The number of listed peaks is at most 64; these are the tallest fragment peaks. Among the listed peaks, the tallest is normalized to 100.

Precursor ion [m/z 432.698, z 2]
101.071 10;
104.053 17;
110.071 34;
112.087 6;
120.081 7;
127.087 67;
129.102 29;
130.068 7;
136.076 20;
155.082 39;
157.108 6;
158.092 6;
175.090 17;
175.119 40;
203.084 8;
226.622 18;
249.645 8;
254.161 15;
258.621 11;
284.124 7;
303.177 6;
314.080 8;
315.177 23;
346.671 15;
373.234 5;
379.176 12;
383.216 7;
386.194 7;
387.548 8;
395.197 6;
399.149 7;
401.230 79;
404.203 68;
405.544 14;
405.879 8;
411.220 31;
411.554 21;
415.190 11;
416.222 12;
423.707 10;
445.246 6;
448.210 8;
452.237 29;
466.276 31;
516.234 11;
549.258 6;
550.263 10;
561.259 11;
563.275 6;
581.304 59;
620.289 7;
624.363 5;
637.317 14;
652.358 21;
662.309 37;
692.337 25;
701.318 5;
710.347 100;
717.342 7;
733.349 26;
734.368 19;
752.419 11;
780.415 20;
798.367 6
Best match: MATEEGAR
ID confidence: 90%
Mods: none; Share of listed intensity explained: 16%; Protein match: Amidohydrolase (Amuc_1688, B2UM62); Protein's organism: Akkermansia muciniphila; Neutral mass: 863.381 Da; Residues the ladder does not order: G6-A7
Ions assigned:
imm(M) 104.053
imm(R-NH3) 112.087
y1-H2O 157.108
y1-NH3 158.092
a2 175.090
y1 175.119
b2 203.084
y3 303.177
y4-NH3 415.190
y5 561.259
y6 662.309
y7 733.349
Another precursor seems to contribute: RPFPPGQHGM[Oxidation]R, 3+, precursor 432.55. Ions: b2 254.161, y3 379.176, b3 401.230, y4 516.234, b6 652.358, y6 701.318, b7 780.415, y7 798.367

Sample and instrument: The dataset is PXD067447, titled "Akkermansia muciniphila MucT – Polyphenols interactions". The sample comes from Akkermansia muciniphila ATCC BAA-835. Conditions of this sample: strain: MucT (ATCC BAA-835); material: cells; medium: basal medium; treatment: vehicle control; time: 21 h. enzyme=trypsin. Peptides were fragmented with HCD and the spectra were recorded on Orbitrap Exploris 480.